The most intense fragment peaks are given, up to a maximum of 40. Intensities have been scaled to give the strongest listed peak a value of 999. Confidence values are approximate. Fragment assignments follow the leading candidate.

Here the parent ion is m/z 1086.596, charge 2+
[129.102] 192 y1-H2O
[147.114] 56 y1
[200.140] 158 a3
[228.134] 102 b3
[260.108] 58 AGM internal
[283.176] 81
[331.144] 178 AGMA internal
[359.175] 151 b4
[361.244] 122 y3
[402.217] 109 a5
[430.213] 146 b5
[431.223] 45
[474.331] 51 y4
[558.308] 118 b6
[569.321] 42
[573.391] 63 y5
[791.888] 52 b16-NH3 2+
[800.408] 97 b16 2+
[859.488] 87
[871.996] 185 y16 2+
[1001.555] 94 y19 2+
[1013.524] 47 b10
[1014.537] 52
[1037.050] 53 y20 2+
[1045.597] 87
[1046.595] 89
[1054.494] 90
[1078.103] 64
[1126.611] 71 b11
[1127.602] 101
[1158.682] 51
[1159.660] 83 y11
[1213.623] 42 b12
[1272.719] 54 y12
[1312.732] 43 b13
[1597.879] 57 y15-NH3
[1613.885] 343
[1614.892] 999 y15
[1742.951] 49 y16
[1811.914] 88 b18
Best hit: VAGMAKPNMIISVN(deam)GDVITIK
Chance of being right: 55%
Not ruled out: VAGMAKPN(deam)MIISVNGDVITIK (prob. 45%)
Protein match: Fatty acid-binding protein, adipocyte (FABP4, P15090); Organism: Homo sapiens; Observed mass: 2171.177 Da

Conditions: The material is from Homo sapiens. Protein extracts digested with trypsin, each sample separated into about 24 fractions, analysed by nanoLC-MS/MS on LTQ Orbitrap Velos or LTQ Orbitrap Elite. Proteins were cut into peptides with trypsin. Spectra were acquired by HCD fragmentation.